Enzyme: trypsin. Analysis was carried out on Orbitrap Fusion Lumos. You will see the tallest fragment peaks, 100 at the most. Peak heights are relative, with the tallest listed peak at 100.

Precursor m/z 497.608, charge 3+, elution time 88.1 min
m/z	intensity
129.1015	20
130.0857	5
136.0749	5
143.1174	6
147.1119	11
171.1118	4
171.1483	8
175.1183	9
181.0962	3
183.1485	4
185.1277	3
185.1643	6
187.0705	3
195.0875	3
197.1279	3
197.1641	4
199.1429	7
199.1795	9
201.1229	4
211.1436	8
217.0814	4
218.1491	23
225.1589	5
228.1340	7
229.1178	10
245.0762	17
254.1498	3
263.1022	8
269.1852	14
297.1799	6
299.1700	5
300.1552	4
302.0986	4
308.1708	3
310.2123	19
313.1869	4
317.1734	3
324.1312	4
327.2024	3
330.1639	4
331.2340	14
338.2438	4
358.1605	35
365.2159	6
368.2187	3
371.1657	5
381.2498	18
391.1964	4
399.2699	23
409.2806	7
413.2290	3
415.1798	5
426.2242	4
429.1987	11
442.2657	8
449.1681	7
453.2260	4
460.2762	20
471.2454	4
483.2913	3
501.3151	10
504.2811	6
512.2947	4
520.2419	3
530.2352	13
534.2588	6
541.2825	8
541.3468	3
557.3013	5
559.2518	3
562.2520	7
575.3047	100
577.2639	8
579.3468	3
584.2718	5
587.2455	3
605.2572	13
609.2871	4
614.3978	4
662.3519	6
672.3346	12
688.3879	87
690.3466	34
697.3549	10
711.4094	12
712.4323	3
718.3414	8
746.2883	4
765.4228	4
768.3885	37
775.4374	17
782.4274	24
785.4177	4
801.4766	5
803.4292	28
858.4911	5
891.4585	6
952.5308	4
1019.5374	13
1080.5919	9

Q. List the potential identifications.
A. IKFDEGLIDELAK
Match probability: 0.99

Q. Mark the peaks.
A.
- y5, 575.3047
- y6, 688.3879
- int IDE, 358.1605
- b6, 690.3466
- b7, 803.4292
- y2, 218.1491
- y4, 460.2762
- y1-18, 129.1015
- a7, 775.4374
- y3, 331.2340
- b6-18, 672.3346
- y1, 147.1119
- int DELA, 429.1987
- y4-18, 442.2657
- int FDEG, 449.1681
- b4, 504.2811
- a6, 662.3519
- y1-17, 130.0857
- b2-17, 225.1589
- int DEGL, 415.1798
- y8, 858.4911
- y7, 801.4766
- int DEG, 302.0986
- y2-17, 201.1229
- int EGL, 300.1552
- int LIDE, 471.2454
- b7-18, 785.4177
- int KFD, 391.1964
- int KFDE, 520.2419
Probably co-isolated: NIALMMFR (2+, m/z 498.26): y1 175.1183, b2 228.1340, b3 299.1700, y3 453.2260, y4 584.2718, y5 697.3549, y6 768.3885